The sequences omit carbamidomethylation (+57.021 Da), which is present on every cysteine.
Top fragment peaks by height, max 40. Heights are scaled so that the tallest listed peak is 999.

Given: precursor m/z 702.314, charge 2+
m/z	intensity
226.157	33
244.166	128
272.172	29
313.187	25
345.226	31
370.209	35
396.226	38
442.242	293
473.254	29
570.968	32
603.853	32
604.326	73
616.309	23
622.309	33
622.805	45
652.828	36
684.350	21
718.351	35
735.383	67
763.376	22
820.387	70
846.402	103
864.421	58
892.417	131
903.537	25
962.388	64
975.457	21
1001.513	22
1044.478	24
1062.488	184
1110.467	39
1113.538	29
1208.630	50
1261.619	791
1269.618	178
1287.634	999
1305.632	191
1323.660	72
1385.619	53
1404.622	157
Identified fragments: y2 +PK 244.166; b8 763.376; b9 +T 864.421; y2-18 226.157; y3-98 313.187; b9-18 846.402; b10-18 975.457; b11-98 1062.488; a8 735.383
First choice: SYKQAGGATES[Phospho]PK
Posterior probability: 90%
Elemental formula: C56H91N16O24P | Calculated monoisotopic mass: 1402.6130 Da | Explained intensity: 15% | Cleavages seen: 3 of 12 | Protein match: Protocadherin-9 (PCDH9, Q9HC56) | Protein's organism: Homo sapiens | Order taken from the database: S1-A8, E10-S11, P12-K13

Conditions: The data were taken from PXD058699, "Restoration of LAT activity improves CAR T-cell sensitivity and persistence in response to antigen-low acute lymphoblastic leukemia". Species of origin: Homo sapiens. Protease for the digest: trypsin. The instrument in this experiment was Q Exactive HF-X. Processing: isotope clusters collapsed and converted to charge 1; other peaks left as measured.